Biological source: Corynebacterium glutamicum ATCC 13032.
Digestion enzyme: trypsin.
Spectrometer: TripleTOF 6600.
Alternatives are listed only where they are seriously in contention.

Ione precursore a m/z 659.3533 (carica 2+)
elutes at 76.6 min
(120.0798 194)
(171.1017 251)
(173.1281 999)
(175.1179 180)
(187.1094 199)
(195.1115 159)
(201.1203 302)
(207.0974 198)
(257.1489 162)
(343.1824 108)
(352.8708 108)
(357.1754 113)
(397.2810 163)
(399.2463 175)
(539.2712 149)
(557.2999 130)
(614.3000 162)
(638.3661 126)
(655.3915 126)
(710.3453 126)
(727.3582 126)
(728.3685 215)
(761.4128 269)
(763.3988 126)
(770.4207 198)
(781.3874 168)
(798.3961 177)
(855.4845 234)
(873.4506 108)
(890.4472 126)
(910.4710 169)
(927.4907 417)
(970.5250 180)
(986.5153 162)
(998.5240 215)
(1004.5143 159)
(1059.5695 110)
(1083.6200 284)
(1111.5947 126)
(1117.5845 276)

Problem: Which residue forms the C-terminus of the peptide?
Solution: It is serine (S).

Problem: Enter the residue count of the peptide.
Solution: It has 12 residues.

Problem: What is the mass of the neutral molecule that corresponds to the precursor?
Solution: 1316.692 Da, from (m/z − 1.00728) × 2.

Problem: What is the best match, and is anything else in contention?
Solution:
#1 SILNEVRDALTS [near certain]

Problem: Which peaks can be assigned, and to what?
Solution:
ion	m/z
a2	173.1281
b8	927.4907
b2	201.1203
a10	1083.6200
y10	1117.5845
y7	761.4128
b9	998.5240
y2	207.0974
a9	970.5250
b8-NH3	910.4710
y9	1004.5143
b5	557.2999
y8	890.4472
b10	1111.5947
internal LNE	357.1754

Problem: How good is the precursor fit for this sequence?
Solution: Calculated m/z 659.3541 implies an error of -1.2 ppm.